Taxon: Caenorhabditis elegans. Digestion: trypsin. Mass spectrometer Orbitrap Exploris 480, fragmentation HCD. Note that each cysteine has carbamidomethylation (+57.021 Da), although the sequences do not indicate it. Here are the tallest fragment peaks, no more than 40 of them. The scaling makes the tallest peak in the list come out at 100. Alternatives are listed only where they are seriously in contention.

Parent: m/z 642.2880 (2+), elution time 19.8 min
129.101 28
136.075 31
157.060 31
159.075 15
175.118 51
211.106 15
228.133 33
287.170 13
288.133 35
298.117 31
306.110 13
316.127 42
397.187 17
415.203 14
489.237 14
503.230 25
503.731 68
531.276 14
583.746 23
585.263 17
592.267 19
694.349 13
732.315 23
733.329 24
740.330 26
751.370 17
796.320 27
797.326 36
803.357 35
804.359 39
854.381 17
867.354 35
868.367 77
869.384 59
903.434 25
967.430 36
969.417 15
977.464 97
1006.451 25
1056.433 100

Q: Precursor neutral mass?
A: 1282.561 Da, which is the difference m/z − 1.00728 multiplied by 2.

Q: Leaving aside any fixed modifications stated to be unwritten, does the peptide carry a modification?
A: No reportable modification.

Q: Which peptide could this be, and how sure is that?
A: VQSDCYNLER - secure

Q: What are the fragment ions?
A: 136.075 (imm. Y); 175.118 (y1+); 211.106 (b2-NH3+); 228.133 (b2+); 287.170 (a3+); 583.746 (y9-H2O++); 694.349 (y5+); 854.381 (y6+); 969.417 (y7+); 1056.433 (y8+)